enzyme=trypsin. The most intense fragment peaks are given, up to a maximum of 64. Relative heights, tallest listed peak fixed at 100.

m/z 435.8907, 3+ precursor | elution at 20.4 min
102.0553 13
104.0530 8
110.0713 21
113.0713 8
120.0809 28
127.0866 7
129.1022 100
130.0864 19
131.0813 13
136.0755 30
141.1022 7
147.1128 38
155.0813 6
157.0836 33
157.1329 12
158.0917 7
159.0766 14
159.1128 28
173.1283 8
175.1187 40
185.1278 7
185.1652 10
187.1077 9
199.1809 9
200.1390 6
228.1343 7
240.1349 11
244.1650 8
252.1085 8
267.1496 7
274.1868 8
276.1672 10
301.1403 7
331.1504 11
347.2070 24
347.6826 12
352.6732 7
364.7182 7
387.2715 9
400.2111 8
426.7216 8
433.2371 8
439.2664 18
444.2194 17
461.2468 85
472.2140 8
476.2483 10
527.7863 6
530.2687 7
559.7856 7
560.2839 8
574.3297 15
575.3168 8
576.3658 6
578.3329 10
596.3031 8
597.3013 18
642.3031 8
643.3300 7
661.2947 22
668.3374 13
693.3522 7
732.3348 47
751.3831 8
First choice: LRM[+15.9949]EDALNATR
Match probability: 99%
Elemental formula: C52H92N18O19S; Calculated mass: 1304.6507 Da; Error: -0.3 ppm; Backbone bonds with an ion: 6 of 10; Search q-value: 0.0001; Observed mass: 1304.650 Da; Order not fixed by the main ion series: L1-D5
Peaks accounted for: 102.06 is Imm-E, 104.05 is Imm-M, 127.09 is b2-NH3²⁺, 158.09 is y1-NH3, 175.12 is y1, 276.17 is y2, 331.15 is b5²⁺, 347.21 is y3, 444.22 is y4-NH3, 461.25 is y4, 574.33 is y5, 597.30 is b5-CH4SO, 661.29 is b5, 668.34 is b6-CH4SO, 732.33 is b6
Probable co-eluting peptide: KAPAAIGPYSQAK (3+), giving 147.11 is y1, 200.14 is b2, 433.24 is y4, 439.27 is b5, 596.30 is y5, 693.35 is y6